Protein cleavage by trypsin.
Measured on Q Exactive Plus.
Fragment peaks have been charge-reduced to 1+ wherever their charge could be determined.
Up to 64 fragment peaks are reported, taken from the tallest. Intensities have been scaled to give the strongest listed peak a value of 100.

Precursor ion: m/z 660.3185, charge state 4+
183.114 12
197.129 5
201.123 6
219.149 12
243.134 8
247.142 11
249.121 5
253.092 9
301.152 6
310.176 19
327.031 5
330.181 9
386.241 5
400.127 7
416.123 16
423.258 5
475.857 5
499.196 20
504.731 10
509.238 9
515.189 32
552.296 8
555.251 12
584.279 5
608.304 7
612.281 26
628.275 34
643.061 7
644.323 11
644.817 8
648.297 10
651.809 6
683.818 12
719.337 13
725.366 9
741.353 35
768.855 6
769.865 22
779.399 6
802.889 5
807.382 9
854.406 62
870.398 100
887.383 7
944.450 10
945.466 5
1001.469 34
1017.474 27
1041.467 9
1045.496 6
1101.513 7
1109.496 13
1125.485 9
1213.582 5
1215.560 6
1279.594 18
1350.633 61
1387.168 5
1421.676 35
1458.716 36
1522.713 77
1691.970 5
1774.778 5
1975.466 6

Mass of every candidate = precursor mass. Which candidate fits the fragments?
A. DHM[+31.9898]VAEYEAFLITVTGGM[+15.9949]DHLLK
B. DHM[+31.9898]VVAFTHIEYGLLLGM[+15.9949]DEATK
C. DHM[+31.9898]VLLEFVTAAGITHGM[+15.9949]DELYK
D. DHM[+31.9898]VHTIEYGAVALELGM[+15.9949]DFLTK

Choice C, DHM[+31.9898]VLLEFVTAAGITHGM[+15.9949]DELYK. Per candidate, the matched b and y ions number 3 for A, 3 for B, 19 for C and 3 for D.

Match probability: 0.90
Peak identities:
  183.114 internal-VT-H2O
  201.123 internal-VT
  219.149 internal-FV-CO
  243.134 internal-LE
  247.142 internal-FV
  253.092 b2
  301.152 internal-TAAG
  310.176 y2
  416.123 b3
  423.258 y3
  504.731 y8²⁺
  509.238 b8²⁺
  515.189 b4
  552.296 y4
  555.251 y9²⁺
  628.275 b5
  644.817 b11²⁺
  741.353 b6
  802.889 y15-NH3²⁺
  807.382 y7-CH4SO
  870.398 b7
  944.450 y8-CH4SO
  1017.474 b8
  1045.496 y9-CH4SO
  1109.496 y9
  1279.594 y11
  1350.633 y12
  1421.676 y13
  1458.716 y14-CH4SO
  1522.713 y14